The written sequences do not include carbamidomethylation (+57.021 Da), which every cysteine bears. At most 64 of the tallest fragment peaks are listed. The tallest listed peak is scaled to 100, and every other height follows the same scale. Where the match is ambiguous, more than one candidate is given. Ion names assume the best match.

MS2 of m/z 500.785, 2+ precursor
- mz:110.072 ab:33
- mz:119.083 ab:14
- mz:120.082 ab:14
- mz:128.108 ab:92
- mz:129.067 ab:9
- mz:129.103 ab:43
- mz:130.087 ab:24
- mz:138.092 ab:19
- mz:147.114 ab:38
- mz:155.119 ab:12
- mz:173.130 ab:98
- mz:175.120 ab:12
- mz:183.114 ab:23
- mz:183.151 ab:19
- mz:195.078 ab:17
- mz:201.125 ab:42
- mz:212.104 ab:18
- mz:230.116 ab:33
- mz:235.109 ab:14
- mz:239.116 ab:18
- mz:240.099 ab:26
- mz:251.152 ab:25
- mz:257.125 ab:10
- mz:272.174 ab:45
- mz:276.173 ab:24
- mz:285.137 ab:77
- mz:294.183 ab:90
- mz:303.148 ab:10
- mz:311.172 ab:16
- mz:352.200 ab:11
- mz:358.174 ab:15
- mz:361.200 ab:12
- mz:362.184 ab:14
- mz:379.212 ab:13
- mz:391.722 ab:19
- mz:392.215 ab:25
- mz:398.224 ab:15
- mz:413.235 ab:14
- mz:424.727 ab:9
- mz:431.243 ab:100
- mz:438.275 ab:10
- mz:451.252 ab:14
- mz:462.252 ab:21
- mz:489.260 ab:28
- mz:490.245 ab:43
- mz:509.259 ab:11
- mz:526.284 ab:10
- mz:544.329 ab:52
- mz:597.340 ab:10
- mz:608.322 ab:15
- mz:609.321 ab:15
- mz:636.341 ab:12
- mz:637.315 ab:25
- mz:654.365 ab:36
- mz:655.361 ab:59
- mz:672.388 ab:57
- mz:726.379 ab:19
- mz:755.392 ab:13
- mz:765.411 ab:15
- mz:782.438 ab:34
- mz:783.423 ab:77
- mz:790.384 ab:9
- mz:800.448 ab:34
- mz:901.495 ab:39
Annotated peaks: {"110.072": "H immonium", "120.082": "F immonium", "129.103": "y1-H2O+", "130.087": "y1-NH3+", "147.114": "y1+", "173.130": "a2+", "183.114": "b2-H2O+", "201.125": "b2+", "212.104": "internal-TQ-H2O", "230.116": "internal-TQ", "251.152": "internal-IH", "257.125": "internal-QQ", "276.173": "y2-H2O+", "285.137": "internal-HF", "294.183": "y2+", "311.172": "b3-H2O+", "358.174": "internal-TQQ", "379.212": "internal-QIH", "392.215": "y6-NH3++", "398.224": "internal-IHF", "413.235": "y3-H2O+", "431.243": "y3+", "451.252": "y7++", "526.284": "internal-QIHF", "544.329": "y4+", "655.361": "y5-NH3+", "672.388": "y5+", "783.423": "y6-NH3+", "800.448": "y6+", "901.495": "y7+"}
Candidate: VTQQIHFK
Est. probability: 99%
Modifications: none | Formula: C46H73N13O12 | Protein: Zinc finger and SCAN domain-containing protein 22 (ZSCAN22, P10073) | Residues: 198-205 | Organism: Homo sapiens | Observed mass: 999.555 Da | Order taken from the database: none

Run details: The sample analysed here came from Homo sapiens. Peptide fragmentation: HCD.